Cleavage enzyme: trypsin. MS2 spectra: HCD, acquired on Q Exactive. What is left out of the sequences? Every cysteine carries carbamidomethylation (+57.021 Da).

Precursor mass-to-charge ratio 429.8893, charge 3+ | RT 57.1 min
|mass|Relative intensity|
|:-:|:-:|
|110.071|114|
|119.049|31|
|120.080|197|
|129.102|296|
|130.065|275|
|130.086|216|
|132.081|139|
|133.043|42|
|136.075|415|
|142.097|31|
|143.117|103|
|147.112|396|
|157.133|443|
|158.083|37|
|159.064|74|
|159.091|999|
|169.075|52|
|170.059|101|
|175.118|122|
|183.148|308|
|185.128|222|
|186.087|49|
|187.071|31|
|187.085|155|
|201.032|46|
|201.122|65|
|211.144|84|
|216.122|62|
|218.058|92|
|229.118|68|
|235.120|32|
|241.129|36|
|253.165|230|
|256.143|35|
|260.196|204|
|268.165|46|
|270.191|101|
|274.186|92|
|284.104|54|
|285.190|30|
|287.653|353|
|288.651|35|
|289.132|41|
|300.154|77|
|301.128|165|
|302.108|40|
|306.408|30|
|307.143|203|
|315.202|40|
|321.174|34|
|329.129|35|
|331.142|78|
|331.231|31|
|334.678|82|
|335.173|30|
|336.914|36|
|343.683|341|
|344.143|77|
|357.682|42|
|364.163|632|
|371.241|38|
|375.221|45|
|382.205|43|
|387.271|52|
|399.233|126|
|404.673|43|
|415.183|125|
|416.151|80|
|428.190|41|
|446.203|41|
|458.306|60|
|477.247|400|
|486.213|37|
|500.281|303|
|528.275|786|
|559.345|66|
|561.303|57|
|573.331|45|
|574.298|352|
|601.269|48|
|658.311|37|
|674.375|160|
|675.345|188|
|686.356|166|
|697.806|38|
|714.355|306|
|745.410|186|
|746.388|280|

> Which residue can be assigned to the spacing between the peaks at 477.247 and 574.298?
For a gap of 97.051, the match is proline (P), with residue mass 97.053.

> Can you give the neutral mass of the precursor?
1286.646 Da, which is the difference m/z − 1.00728 multiplied by 3.

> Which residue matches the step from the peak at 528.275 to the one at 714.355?
The distance between the peaks is 186.080, which fits the residue mass of tryptophan (W), 186.079.

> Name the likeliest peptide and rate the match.
1) IREEWPIGCK (prob. 99%)

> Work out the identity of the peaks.
129.102 y1-H2O, 130.086 y1-NH3, 133.043 immonium C(cam), 147.112 y1, 159.091 immonium W, 183.148 int PI-CO, 211.144 int PI, 218.058 int GC, 253.165 b2-NH3, 268.165 int PIG, 270.191 b2, 287.653 y5^2, 289.132 y2-H2O, 307.143 y2, 331.142 int IGC, 357.682 b5^2, 364.163 y3, 371.241 a3, 382.205 b3-NH3, 399.233 b3, 477.247 y4, 500.281 a4, 528.275 b4, 574.298 y5, 601.269 int REEW, 686.356 a5, 714.355 b5

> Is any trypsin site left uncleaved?
1, located after R2.

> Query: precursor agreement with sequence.
Expected m/z 429.8887; deviation +1.5 ppm.

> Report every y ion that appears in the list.
y1, y2, y3, y4 and y5.

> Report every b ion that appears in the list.
b2, b3, b4 and b5.